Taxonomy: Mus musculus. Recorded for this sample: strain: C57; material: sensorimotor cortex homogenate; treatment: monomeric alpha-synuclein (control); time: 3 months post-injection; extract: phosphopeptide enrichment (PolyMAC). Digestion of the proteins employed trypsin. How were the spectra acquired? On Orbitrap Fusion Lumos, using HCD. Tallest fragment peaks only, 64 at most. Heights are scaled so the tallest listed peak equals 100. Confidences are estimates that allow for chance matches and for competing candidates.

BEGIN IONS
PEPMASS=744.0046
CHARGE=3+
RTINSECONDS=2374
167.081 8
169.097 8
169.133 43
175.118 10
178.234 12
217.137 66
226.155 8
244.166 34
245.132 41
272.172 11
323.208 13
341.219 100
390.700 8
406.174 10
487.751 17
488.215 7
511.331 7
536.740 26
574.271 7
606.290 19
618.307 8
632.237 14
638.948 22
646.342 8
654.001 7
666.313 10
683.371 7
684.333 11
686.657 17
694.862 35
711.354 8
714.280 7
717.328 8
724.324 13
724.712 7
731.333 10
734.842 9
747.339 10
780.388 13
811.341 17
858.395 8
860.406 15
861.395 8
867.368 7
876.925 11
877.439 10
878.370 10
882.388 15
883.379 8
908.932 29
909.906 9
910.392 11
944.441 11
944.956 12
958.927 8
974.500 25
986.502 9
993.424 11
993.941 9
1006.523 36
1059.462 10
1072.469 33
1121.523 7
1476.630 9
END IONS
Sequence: IMAPPERDM[+15.9949]S[+79.9663]PPEGDVAPPK (highly likely)
Modifications: oxidation on M9 and phosphorylation on S10; Chemical formula: C92H149N24O34PS2; Theoretical neutral mass: 2228.9847 Da; Precursor error: +3.3 ppm; Explained intensity: 38%; Cleavages seen: 6 of 19; Source protein: Capping protein inhibiting regulator of actin like (Cracdl, E9Q3M9); Species: Mus musculus
Peak labels: a2 = 217.137, y2-H2O = 226.155, y2 = 244.166, b2 = 245.132, y3-H2O = 323.208, y3 = 341.219, y17+++ = 638.948, y7 = 683.371, y16-H3PO4++ = 860.406, y17-H3PO4++ = 908.932, y18-H3PO4++ = 944.441, y10 = 1006.523